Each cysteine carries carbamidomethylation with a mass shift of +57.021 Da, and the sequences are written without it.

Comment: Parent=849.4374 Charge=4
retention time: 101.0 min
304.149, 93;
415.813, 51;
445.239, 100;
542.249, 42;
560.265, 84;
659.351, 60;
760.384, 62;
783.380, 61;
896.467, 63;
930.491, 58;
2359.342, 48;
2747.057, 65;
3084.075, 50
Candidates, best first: {"VIHDNFGIVEGLM(ox)TTVHAITATQK(ac)TVDGPSGK": 0.60, "something else": 0.40}
Measured neutral mass: 3393.720 Da
Peak annotations:
y5 445.239
y6-18 542.249
y6 560.265
y8 760.384
b7 783.380
b8 896.467
y9 930.491

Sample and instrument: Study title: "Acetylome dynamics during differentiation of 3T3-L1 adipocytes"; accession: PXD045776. The sample material stems from Mus musculus. Sample details: strain: 3T3-L1; material: differentiating adipocyte cells; extract: acetyl-lysine peptide immunoaffinity enrichment. Peptides were generated by digestion with trypsin. Instrument of acquisition: Q Exactive HF.